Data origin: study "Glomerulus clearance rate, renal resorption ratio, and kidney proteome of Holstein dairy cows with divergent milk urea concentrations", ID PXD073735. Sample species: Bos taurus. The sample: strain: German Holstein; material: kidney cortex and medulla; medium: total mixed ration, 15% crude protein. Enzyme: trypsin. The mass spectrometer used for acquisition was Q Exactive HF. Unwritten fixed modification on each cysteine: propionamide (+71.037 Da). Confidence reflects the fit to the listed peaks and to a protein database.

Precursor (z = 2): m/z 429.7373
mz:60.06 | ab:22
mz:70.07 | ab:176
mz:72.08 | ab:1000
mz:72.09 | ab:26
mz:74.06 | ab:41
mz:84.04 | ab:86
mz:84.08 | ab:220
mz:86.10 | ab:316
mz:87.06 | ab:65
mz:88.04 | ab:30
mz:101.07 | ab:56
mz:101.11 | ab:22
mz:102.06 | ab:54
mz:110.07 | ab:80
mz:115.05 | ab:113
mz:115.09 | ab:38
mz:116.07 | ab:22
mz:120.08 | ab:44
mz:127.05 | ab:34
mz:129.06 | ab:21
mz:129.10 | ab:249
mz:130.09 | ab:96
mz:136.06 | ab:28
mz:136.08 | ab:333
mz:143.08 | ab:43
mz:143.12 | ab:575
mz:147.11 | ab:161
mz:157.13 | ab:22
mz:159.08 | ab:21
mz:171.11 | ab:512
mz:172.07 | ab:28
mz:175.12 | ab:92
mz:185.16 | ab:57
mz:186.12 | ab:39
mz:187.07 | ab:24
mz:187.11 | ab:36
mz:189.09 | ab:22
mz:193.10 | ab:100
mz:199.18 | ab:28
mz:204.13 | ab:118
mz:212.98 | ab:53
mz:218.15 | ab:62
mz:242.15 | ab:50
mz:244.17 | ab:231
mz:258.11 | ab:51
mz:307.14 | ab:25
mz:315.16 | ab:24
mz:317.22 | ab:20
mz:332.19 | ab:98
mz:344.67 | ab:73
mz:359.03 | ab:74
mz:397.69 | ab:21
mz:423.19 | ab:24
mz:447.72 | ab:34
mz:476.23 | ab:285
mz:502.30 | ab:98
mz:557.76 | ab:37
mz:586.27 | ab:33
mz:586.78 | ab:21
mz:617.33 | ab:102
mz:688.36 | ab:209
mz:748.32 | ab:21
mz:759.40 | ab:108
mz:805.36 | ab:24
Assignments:
- 147.11: y1 +K
- 218.15: y2 +A
- 332.19: y3 +N
- 502.30: y5 +AV
- 617.33: y6 +D
- 688.36: y7 +A
- 759.40: y8 +A
- 171.11: b2 +VA
- 242.15: b3 +A
- 129.10: y1-H2O
- 130.09: y1-NH3
- 315.16: y3-NH3
- 143.12: a2
- 115.09: int(AA-CO)
- 143.08: int(AA)
- 159.08: int(AD-CO)
- 187.07: int(AD)
- 258.11: int(AAD)
- 72.08: V immonium
- 84.08: K-NH3 immonium
- 87.06: N immonium
- 88.04: D immonium
- 101.11: K immonium
Peptide call: VAADAVNAK - high, 99%
PTMs: none; Precursor error: -0.7 ppm; Cleavages seen: 7 of 8; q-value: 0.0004; Source protein: Thyroid hormone receptor interactor 10 (TRIP10, A2VDU0); Order taken from the database: A5-V6